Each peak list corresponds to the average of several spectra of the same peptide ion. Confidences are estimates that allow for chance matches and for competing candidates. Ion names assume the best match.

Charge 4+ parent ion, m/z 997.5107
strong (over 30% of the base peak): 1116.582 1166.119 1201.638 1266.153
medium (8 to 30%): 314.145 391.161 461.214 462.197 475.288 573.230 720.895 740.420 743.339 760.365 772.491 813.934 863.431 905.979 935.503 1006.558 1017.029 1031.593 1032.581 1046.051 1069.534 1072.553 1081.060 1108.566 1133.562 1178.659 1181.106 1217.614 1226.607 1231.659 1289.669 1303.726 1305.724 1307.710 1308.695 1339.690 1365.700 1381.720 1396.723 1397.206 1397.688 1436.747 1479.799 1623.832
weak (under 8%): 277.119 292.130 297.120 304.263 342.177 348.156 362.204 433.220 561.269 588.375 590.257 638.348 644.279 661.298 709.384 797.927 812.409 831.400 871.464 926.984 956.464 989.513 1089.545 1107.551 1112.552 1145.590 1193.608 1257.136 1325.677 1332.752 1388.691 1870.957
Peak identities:
y4: 475.288
y5: 588.375
b12++: 720.895
y7: 772.491
b13++: 813.934
b7: 863.431
b15++: 905.979
y9: 1031.593
y9 iso1: 1032.581
b19++: 1133.562
y10: 1178.659
b21-H2O++: 1217.614
b21++: 1226.607
b11: 1303.726
y11: 1307.710
y11 iso1: 1308.695
y12: 1436.747
Leading candidate: LRTDYVDLTLIHWPSPNDEVSVEEFMQALLEAKK
Estimated confidence: good
Not ruled out: none
Modifications: none; Molecular formula: C180H280N44O56S; Theoretical neutral mass: 3986.0136 Da; Organism: Escherichia coli; Residues the ladder does not order: L1-D7, L8-I11, P14-S15, P16-E19, V20-S21, M26-Q27, A28-L29, E31-K34

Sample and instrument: Sampled organism(s): Escherichia coli. The experiment used HCD for fragmentation.